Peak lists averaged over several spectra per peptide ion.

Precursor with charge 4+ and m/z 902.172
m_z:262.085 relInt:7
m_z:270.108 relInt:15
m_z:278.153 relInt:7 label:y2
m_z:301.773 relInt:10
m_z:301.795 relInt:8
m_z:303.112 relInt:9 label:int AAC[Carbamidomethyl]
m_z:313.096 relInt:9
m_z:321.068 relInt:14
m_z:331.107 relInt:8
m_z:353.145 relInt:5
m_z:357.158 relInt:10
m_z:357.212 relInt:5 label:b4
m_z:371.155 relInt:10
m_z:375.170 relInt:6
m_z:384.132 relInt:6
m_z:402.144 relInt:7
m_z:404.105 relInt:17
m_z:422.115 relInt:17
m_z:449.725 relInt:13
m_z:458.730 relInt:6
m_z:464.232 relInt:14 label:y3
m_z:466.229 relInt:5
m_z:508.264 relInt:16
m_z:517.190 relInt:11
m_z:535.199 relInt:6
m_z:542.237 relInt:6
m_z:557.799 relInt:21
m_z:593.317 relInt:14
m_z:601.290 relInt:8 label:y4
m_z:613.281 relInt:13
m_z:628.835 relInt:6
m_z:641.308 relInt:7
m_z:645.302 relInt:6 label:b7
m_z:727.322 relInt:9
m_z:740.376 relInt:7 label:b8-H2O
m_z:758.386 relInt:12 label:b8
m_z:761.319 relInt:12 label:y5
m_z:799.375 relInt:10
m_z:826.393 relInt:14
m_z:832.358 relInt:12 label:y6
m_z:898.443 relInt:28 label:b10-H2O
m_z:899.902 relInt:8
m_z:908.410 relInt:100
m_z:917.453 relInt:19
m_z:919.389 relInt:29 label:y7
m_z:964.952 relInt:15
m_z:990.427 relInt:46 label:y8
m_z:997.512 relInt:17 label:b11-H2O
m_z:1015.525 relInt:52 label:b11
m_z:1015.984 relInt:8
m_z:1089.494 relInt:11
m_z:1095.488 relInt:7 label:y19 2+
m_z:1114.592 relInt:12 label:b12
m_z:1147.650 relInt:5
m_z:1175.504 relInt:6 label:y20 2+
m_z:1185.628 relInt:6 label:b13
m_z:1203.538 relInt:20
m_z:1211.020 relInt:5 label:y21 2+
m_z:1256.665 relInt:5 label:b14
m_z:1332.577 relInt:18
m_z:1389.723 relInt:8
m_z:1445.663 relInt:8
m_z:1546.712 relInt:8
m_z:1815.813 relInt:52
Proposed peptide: VVGTGC[Carbamidomethyl]ALSAVVAAC[Carbamidomethyl]C[Carbamidomethyl]ALP[Oxidation]GDTLENIASAC[Carbamidomethyl]HWMK (very likely)
Modifications: carbamidomethylation on C6, carbamidomethylation on C15, carbamidomethylation on C16, oxidation on P19 and carbamidomethylation on C30 | Bond coverage: 15 of 33 | Order taken from the database: V1-T4, G5-A7, S9-V11, C16-I26, M33-K34

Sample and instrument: Derived from Escherichia coli. The peptide ions were fragmented by HCD.